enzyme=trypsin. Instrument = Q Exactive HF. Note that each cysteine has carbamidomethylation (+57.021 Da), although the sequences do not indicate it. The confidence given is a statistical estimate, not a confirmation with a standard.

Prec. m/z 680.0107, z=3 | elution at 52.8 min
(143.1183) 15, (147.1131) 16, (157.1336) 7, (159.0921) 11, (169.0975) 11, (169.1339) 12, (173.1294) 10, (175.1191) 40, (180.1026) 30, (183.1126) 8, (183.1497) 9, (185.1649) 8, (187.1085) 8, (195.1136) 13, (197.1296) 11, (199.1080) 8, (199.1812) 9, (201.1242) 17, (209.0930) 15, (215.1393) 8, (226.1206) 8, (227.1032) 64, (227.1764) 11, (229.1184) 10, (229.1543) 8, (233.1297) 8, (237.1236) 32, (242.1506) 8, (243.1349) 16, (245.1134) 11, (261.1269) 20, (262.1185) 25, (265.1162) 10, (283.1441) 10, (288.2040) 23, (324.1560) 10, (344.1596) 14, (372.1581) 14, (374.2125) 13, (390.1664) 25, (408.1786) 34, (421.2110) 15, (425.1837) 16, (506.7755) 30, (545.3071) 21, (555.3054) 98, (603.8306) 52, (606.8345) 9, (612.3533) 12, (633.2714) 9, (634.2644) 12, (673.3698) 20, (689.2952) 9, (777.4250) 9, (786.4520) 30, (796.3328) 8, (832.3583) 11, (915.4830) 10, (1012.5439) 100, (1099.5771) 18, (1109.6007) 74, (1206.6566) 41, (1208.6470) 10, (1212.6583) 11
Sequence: (ac)-TTYFNYPPPELQQELR (secure)
Chemical formula: C94H136N22O29; Calculated mass: 2036.9844 Da; Intensity explained: 65%; Bond coverage: 11 of 15
Fragment ions: y_1 (175.1191), PP internal (195.1136), EL-CO internal (215.1393), b_2-H2O (227.1032), YP-CO internal (233.1297), LQ internal (242.1506), EL internal (243.1349), b_2 (245.1134), YP internal (261.1269), FN internal (262.1185), y_2 (288.2040), PPE internal (324.1560), b_3-H2O (390.1664), b_3 (408.1786), PPPE internal (421.2110), YFN internal (425.1837), y_8²⁺ (506.7755), y_4 (545.3071), y_9²⁺ (555.3054), y_10²⁺ (603.8306), y_5 (673.3698), y_6 (786.4520), b_6 (832.3583), y_7 (915.4830), y_8 (1012.5439), y_9 (1109.6007), y_10 (1206.6566)